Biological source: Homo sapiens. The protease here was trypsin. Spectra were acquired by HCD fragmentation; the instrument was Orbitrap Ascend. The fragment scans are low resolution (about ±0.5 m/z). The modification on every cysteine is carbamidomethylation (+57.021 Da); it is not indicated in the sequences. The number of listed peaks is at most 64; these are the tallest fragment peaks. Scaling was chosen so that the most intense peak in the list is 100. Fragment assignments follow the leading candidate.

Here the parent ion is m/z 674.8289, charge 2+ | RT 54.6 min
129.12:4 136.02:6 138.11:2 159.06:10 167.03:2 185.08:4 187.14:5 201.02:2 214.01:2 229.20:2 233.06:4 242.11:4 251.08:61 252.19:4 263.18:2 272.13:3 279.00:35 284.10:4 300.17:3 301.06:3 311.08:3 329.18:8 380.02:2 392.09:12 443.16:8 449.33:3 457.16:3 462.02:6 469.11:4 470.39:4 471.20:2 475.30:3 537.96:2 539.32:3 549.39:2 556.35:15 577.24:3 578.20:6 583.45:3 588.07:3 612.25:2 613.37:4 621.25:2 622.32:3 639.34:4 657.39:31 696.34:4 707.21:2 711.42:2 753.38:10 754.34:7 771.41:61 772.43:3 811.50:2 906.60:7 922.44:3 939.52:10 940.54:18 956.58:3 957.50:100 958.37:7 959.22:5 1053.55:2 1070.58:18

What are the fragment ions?
y1 (185.08), y2 (242.11), y3 (329.18), y4 (443.16), y5 (556.35), y6 (657.39), y7 (771.41), y8 (957.50), y9 (1070.58), b3 (392.09), b4 (578.20), y5-NH3 (539.32), y6-H2O (639.34), y7-H2O (753.38), y8-H2O (939.52), y8-NH3 (940.54), y9-NH3 (1053.55), a2 (251.08), b2 or y5^2+ (279.00), imm Y (136.02), imm W (159.06), y7 iso1 (772.43), y8 iso1 (958.37)

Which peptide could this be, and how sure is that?
DYIWNTLNSGR(+10), 0.99